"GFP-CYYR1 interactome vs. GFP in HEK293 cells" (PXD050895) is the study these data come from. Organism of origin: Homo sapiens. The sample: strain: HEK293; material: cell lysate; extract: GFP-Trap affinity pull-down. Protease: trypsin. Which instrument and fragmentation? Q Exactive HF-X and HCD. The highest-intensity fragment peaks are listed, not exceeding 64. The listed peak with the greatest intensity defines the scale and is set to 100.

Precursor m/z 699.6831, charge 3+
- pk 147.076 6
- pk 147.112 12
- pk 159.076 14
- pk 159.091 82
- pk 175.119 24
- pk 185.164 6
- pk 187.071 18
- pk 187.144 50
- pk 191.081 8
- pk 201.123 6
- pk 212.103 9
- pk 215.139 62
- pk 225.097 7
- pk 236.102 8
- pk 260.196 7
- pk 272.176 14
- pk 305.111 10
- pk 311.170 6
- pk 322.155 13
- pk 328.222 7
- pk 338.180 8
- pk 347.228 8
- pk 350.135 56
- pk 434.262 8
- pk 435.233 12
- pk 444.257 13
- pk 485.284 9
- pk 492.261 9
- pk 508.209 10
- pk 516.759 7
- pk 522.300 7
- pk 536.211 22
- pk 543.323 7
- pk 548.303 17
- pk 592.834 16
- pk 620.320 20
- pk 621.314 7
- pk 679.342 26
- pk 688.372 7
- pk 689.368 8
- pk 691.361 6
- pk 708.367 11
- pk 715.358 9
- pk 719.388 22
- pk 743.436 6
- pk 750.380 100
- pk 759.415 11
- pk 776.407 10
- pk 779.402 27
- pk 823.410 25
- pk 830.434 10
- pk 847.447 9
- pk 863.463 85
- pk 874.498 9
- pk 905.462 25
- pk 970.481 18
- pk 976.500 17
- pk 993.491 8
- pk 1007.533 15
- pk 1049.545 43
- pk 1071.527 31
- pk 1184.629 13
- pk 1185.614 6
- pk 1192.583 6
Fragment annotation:
ion	m/z
y_1 +R	175.119
y_4 +TLC	492.261
y_5 +Q	620.320
y_6 +V	719.388
y_7 +W	905.462
y_8 +A	976.500
b_2 +SH	225.097
b_3 +L	338.180
b_5 +LA	522.300
b_7 +AD	708.367
b_8 +A	779.402
b_13	1192.583
b_11-H2O++	516.759
imm. W	159.091
Proposed sequence: SHLLAADAPSSAAWVQTLCR (prob. 90%)
Precursor error: -9.5 ppm
Cleavages seen: 11 of 19
Protein: Docking protein 1 (DOK1, Q99704)
Residues: 97-116
Neutral mass: 2096.027 Da
Order not fixed by the main ion series: S1-H2, L4-A5, A6-D7, P9-A12, T17-C19